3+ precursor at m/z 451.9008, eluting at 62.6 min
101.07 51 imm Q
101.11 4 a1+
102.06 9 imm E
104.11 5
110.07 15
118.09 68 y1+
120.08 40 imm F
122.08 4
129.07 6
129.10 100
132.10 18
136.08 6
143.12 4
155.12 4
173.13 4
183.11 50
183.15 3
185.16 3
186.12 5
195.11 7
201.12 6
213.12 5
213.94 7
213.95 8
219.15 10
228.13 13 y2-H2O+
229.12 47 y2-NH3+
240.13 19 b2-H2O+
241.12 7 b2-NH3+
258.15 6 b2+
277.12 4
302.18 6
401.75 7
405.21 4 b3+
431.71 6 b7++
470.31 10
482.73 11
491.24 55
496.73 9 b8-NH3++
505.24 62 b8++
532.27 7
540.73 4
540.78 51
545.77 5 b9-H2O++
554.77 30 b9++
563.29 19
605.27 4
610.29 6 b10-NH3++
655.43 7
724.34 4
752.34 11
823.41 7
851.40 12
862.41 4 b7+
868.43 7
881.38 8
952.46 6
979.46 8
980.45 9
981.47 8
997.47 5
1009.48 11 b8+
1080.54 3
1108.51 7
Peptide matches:
1) KEFEDRGFVQV (confidence 99%)
Molecular formula: C61H92N16O19
Theoretical neutral mass: 1352.6725 Da
Precursor error: +6.0 ppm
Explained intensity: 42%
Bonds covered: 6 of 10
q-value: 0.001
From protein: Arginine--tRNA ligase, cytoplasmic (RARS1, P54136)
Organism: Homo sapiens
Order not fixed by the main ion series: K1-E2, E4-G7

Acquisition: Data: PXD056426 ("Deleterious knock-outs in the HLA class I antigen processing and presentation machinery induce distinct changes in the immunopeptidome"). Taxonomy: Homo sapiens. Experimental condition: strain: HAP1; material: cultured cells; extract: HLA class I immunopeptides (W6/32 immunoprecipitation). Keep in mind that nobody digested this sample with a protease before measuring it. Tandem mass spectra were obtained on Q Exactive HF by means of HCD fragmentation.